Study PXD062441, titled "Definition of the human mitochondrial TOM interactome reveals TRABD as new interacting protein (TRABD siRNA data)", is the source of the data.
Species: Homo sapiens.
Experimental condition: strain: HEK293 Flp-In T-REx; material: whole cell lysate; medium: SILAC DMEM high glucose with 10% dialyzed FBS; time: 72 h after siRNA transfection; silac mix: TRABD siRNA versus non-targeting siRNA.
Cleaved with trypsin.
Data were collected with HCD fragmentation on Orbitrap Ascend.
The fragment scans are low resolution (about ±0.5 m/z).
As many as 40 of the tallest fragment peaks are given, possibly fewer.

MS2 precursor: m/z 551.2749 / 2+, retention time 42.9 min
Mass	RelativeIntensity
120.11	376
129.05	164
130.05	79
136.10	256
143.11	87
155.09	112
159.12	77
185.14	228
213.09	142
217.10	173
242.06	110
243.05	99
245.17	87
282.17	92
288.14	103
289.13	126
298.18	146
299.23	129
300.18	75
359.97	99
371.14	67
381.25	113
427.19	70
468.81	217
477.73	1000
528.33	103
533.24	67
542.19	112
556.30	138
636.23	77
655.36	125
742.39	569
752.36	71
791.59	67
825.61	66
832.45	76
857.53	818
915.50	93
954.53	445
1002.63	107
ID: FPDSVEELR[Label:13C(6)15N(4)]
How sure: confident
Close rivals: nothing close
PTMs: a heavy SILAC label on R9
Chemical formula: C42[13C]6H74N8[15N]4O17
Error: -2.3 ppm
Protein match: Mitochondrial import receptor subunit TOM34 (TOMM34, Q15785)
Stretches of unproven order: none
Peak labels:
mz,ion
185.14,y1
217.10,a2
245.17,b2
298.18,y2
427.19,y3
468.81,y8-H2O 2+
477.73,y8 2+
528.33,b5-H2O
542.19,precursor-H2O 2+
556.30,y4
655.36,y5
742.39,y6
857.53,y7
954.53,y8